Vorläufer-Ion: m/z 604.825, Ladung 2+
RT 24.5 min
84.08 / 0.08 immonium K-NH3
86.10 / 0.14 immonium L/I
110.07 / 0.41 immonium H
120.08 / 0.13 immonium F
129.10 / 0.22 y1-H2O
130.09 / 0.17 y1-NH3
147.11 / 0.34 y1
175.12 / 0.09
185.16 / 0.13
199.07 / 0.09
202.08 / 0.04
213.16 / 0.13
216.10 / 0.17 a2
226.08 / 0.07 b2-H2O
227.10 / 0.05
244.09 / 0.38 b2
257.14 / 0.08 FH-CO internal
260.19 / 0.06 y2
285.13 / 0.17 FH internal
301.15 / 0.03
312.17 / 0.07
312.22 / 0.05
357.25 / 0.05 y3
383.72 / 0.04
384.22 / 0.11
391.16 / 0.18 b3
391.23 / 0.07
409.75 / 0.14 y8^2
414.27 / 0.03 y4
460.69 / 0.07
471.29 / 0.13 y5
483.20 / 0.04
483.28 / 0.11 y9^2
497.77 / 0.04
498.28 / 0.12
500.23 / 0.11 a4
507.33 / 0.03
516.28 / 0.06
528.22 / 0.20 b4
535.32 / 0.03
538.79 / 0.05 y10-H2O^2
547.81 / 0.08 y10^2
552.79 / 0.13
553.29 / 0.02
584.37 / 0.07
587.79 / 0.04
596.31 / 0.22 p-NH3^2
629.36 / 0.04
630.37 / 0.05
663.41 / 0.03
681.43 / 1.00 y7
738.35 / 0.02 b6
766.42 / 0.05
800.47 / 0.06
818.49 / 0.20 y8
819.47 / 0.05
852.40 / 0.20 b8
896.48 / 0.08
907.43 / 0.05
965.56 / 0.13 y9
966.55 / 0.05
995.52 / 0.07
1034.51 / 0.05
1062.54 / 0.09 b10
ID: NEFHPIGGPIK, probability 99%
Modified residues: none | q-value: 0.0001 | Protein's organism: Psylliodes chrysocephalus | Observed mass: 1207.635 Da | Residues the ladder does not order: P5-I6

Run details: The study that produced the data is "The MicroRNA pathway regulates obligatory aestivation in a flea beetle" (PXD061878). The origin of the sample is Psylliodes chrysocephalus. The protease used was trypsin. Tandem mass spectra were obtained on Q Exactive by means of HCD fragmentation.